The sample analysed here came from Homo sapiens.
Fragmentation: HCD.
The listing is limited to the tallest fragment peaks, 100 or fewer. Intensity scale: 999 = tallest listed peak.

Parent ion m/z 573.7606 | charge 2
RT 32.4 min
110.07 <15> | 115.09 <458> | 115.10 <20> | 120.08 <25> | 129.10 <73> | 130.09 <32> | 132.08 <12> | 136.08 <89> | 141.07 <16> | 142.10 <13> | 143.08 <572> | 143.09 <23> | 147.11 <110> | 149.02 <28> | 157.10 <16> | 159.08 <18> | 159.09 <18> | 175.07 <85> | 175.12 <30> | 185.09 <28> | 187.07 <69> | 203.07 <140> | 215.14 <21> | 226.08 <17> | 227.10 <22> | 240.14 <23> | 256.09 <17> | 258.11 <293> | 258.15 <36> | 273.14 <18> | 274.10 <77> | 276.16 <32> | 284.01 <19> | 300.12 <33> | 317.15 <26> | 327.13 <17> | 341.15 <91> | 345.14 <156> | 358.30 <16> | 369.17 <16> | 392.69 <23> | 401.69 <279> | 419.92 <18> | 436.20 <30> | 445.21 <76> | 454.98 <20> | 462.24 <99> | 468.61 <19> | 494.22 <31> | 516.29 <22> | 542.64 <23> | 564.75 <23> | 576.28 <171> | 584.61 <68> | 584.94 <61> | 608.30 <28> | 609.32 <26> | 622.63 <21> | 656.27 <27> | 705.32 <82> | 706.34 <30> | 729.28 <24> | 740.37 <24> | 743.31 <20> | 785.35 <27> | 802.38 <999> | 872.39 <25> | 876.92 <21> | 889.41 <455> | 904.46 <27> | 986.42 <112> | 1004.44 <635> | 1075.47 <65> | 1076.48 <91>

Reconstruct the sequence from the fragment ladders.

The precursor's neutral mass is 1145.507 Da, given m/z 573.7606 and charge 2+.

The y series goes from the C-terminus, and its starting value is water plus a proton (19.018):
y1 147.11: +128.09 = K
y2 276.16: +129.05 = E
y3 462.24: +186.08 = W
y4 576.28: +114.04 = N
y5 705.32: +129.04 = E
y6 802.38: +97.06 = P
y7 889.41: +87.03 = S
y8 1004.44: +115.03 = D
y9 1075.47: +71.03 = A
MH+ - last y ion: 71.04 = A

Start at 1.007 (a proton) and follow the b series from the N-terminus:
b2 143.08: +142.07 = perhaps A + A
b3 258.11: +115.03 = D
b4 345.14: +87.03 = S

The match is the peptide AADSPENWEK. Its calculated mass is 1145.499 Da.

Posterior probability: 99%
Fragment matches: {"115.09": "a2+", "129.10": "y1-H2O+", "130.09": "y1-NH3+", "143.08": "b2+", "147.11": "y1+", "157.10": "internal-SP-CO", "159.08": "internal-AD-CO", "159.09": "immonium W", "175.07": "internal-DS-CO", "185.09": "internal-SP", "187.07": "internal-AD", "203.07": "internal-DS", "227.10": "internal-PE", "256.09": "internal-ADS-H2O", "258.11": "b3+", "258.15": "y2-H2O+", "274.10": "internal-ADS", "276.16": "y2+", "300.12": "internal-DSP", "317.15": "a4+", "327.13": "b4-H2O+", "341.15": "internal-PEN", "345.14": "b4+", "392.69": "y6-H2O++", "401.69": "y6++", "436.20": "y7-H2O++", "445.21": "y7++", "462.24": "y3+", "564.75": "precursor-H2O++", "576.28": "y4+", "656.27": "internal-PENWE", "705.32": "y5+", "785.35": "y6-NH3+", "802.38": "y6+", "889.41": "y7+", "986.42": "y8-H2O+", "1004.44": "y8+", "1075.47": "y9+"}